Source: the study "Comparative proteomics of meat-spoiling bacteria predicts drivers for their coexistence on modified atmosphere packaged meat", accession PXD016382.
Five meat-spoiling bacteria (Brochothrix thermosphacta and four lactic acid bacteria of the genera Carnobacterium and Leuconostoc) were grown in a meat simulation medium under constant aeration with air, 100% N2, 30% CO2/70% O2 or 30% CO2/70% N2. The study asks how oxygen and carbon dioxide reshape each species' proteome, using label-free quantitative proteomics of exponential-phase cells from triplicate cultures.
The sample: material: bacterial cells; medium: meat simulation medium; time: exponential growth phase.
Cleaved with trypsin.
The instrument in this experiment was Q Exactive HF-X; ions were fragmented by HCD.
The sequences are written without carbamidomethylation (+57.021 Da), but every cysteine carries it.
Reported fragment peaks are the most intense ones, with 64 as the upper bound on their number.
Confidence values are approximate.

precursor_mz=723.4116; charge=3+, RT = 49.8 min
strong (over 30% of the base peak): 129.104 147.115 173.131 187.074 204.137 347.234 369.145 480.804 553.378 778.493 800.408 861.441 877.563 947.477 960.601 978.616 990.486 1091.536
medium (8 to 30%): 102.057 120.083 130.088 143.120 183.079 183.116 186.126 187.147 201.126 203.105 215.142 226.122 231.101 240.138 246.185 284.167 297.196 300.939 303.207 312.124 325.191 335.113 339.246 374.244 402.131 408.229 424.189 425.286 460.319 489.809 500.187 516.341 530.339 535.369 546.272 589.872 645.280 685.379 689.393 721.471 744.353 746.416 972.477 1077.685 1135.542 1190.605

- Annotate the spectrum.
  147.12 [y1], 246.19 [y2], 347.23 [y3], 460.32 [y4], 689.39 [y6], 746.42 [y7], 861.44 [y8], 990.49 [y9], 1091.54 [y10], 546.27 [y10^2], 1190.61 [y11], 339.25 [b3], 553.38 [b5], 721.47 [b7], 778.49 [b8], 877.56 [b9], 978.62 [b10], 489.81 [b10^2], 1077.69 [b11], 589.87 [b12^2], 129.10 [y1-18], 130.09 [y1-17], 972.48 [y9-18], 535.37 [b5-18], 960.60 [b10-18], 480.80 [b10-18^2], 530.34 [b11-18^2], 173.13 [internal VT-28], 183.12 [internal VT-18], 187.15 [internal IT-28], 201.13 [internal VT], 203.11 [internal TE-28], 215.14 [internal IT], 226.12 [internal PAG], 231.10 [internal TE], 325.19 [internal PAGV], 402.13 [internal N(deam)GND], 102.06 [imm. E]

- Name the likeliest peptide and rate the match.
    KPITIPAGVTVTEN(deam)GNDITVK: 0.99

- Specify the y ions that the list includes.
  y1, y2, y3, y4, y6, y7, y8, y9, y10 and y11.

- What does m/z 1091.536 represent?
  The signal at m/z 1091.536 is annotated y10: the last 10 residues (TENGNDITVK), charge 1+.

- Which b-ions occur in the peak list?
  b3, b5, b7, b8, b9, b10, b11 and b12.